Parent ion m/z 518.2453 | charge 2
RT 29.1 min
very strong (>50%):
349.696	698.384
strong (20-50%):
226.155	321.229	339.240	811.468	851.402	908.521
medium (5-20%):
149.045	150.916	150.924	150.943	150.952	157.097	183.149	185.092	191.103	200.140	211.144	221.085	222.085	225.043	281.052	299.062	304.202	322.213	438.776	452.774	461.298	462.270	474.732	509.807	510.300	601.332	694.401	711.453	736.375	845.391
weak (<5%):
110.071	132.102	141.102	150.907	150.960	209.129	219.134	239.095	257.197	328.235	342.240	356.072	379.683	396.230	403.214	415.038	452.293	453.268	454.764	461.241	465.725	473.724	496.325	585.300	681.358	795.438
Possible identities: {"SPDGNRFATA": "90%"}
Mods: none
Precursor error: -2.0 ppm
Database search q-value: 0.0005
Species: Homo sapiens
Order not shown by the fragments: G4-A8
Matched peaks: 157.097 (a2), 185.092 (b2), 191.103 (y2), 465.725 (y9-H2O++), 473.724 (b9++), 474.732 (y9++), 736.375 (y7), 845.391 (b8), 851.402 (y8)

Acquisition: This sample is of Homo sapiens origin. The study asks whether HLA class I presents immunogenic cryptic peptides from noncoding genomic regions in ovarian cancer. HLA-I immunopeptidomics combined with RNA sequencing was applied to five metastatic ovarian tumors, and prioritized cryptic peptides were tested for stimulation of autologous CD8+ T cells. Recorded for this sample: clinical group: metastatic ovarian cancer; extract: HLA class I immunopeptidome. Peptides analyzed as is, no protease digest. Acquisition details: instrument Orbitrap Eclipse, fragmentation HCD.